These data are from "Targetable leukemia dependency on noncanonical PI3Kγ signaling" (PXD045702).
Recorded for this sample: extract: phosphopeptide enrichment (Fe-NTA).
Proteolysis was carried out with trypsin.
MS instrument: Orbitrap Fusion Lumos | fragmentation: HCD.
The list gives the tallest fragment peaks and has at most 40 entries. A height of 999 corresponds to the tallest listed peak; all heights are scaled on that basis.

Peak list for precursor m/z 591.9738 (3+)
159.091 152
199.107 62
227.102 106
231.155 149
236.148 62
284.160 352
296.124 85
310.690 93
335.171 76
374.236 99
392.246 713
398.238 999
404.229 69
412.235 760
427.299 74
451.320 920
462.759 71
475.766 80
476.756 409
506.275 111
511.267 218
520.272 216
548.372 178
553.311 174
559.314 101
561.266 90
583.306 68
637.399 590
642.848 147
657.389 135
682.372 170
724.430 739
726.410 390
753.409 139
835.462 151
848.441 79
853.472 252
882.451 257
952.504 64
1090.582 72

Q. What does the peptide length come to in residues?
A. 10 residues.

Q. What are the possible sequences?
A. {"[TMTpro]-SPPAS[Phospho]PESWK[TMTpro]": 0.99}

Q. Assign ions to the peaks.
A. 451.320 y1 | 724.430 y3 | 392.246 b1 | 637.399 y2 | 726.410 b5-H3PO4 | 853.472 y4 | 159.091 imm W | 835.462 y4-H2O | 642.848 y9-H3PO4(2+) | 657.389 b4 | 227.102 internal-PE | 559.314 parent-H3PO4(3+) | 310.690 y2-NH3(2+) | 475.766 y5(2+) | 1090.582 y7-H3PO4 | 952.504 b7-H3PO4 | 199.107 internal-PE-CO

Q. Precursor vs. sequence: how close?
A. Referenced to the computed m/z of 591.9738, the error is 0.0 ppm.